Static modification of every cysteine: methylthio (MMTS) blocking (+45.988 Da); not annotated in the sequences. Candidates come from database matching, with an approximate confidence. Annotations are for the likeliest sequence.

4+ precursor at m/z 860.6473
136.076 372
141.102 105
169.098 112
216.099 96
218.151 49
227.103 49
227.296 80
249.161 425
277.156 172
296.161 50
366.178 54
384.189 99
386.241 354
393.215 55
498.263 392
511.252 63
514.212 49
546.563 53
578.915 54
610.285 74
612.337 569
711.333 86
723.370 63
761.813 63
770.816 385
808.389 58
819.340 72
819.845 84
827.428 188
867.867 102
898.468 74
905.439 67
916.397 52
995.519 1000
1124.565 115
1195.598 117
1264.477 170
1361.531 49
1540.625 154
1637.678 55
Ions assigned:
- y2 +AK, 218.151
- y4 +PA, 386.241
- y6 +PE, 612.337
- y8 +SQ, 827.428
- y9 +A, 898.468
- y10 +P, 995.519
- y10 2+, 498.263
- y11 +E, 1124.565
- y12 +A, 1195.598
- b2 +YL, 277.156
- b15, 1540.625
- b15 2+, 770.816
- b16 +P, 1637.678
- b16 2+, 819.340
- b17 2+ +P, 867.867
- b18 2+ +P, 916.397
- y7-NH3, 723.370
- b15-H2O 2+, 761.813
- a2, 249.161
- int(PA-CO), 141.102
- int(PA), 169.098
- int(SQ), 216.099
- int(EP), 227.103
- int(PPT), 296.161
- int(PASQ), 384.189
- int(PPPT), 393.215
- int(PPTSQ), 511.252
- int(PASQPE), 610.285
- imm. Y, 136.076
- b16 2+ iso1, 819.845
First choice: YLN(+0.98)DYESSHSTGAGGPPPPTSQAEPASQPEPAAK
P(correct): 75%

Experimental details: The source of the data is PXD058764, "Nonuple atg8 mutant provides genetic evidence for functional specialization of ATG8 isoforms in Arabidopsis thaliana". Source organism: Arabidopsis thaliana. Conditions of this sample: strain: Col-0; material: seedlings, 7-day-old; extract: streptavidin pull-down of biotinylated proteins, on-bead trypsin digest. Proteins were digested with trypsin. Data were collected with HCD fragmentation on Orbitrap Exploris 480.